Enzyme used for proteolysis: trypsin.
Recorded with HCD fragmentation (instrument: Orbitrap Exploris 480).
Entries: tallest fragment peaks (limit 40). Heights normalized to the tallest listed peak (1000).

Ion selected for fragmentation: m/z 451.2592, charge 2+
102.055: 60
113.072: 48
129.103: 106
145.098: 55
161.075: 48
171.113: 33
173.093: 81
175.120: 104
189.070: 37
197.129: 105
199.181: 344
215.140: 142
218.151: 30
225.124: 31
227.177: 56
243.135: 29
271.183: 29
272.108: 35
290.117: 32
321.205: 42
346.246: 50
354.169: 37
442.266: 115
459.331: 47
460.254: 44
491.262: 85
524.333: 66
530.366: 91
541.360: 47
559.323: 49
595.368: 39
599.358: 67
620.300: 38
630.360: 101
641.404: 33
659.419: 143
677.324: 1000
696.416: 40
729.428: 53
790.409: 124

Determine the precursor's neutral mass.
The calculation (m/z − 1.00728) × 2 returns 900.504 Da.

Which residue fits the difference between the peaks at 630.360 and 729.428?
With a residue mass of 99.068, valine (V) matches the gap of 99.068.

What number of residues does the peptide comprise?
Residue count: 9.

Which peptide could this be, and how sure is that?
TAVAVTSPR
Confidence: confident
Next best: none close

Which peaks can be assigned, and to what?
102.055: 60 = unassigned
113.072: 48 = unassigned
129.103: 106 = unassigned
145.098: 55 = a2
161.075: 48 = unassigned
171.113: 33 = unassigned
173.093: 81 = b2
175.120: 104 = y1
189.070: 37 = unassigned
197.129: 105 = unassigned
199.181: 344 = unassigned
215.140: 142 = unassigned
218.151: 30 = unassigned
225.124: 31 = unassigned
227.177: 56 = unassigned
243.135: 29 = unassigned
271.183: 29 = unassigned
272.108: 35 = unassigned
290.117: 32 = unassigned
321.205: 42 = unassigned
346.246: 50 = unassigned
354.169: 37 = unassigned
442.266: 115 = b5
459.331: 47 = unassigned
460.254: 44 = y4
491.262: 85 = unassigned
524.333: 66 = unassigned
530.366: 91 = unassigned
541.360: 47 = unassigned
559.323: 49 = y5
595.368: 39 = unassigned
599.358: 67 = unassigned
620.300: 38 = unassigned
630.360: 101 = y6
641.404: 33 = unassigned
659.419: 143 = unassigned
677.324: 1000 = unassigned
696.416: 40 = unassigned
729.428: 53 = y7
790.409: 124 = unassigned
Likely interfering peptide: LIGETNTR (2+, m/z 452.25): b2 at 227.177, y4 at 491.262, y5 at 620.300, y6 at 677.324, y7 at 790.409